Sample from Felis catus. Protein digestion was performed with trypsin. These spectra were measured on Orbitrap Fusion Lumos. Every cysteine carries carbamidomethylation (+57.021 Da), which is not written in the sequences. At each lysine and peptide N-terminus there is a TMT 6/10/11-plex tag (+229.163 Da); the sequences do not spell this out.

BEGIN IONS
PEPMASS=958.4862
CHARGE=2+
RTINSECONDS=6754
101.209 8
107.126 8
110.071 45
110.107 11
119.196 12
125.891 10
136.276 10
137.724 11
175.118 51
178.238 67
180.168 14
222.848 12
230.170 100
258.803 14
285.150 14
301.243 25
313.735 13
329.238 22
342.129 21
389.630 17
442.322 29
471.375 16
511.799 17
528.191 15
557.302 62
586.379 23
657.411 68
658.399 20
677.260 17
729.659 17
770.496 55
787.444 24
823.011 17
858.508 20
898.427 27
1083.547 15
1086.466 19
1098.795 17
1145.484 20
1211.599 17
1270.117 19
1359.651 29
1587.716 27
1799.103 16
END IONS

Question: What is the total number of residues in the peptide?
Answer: 15 residues in total.

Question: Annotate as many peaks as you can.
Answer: y1 175.118, y5 557.302, y8 898.427, y10 1145.484, y14 1587.716, b1 329.238, b2 442.322, b4 658.399, b6 858.508, b10 1359.651, a1 301.243, int. PED 342.129, cleaved tag 230.170

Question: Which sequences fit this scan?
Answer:
1. VLESLSCPEDVAPDR (very strong)

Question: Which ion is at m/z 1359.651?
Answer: Ion: b10. m/z: 1359.651. Corresponds to the first 10 residues (VLESLSCPED), charge 1+.

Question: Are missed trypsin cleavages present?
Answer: No, none.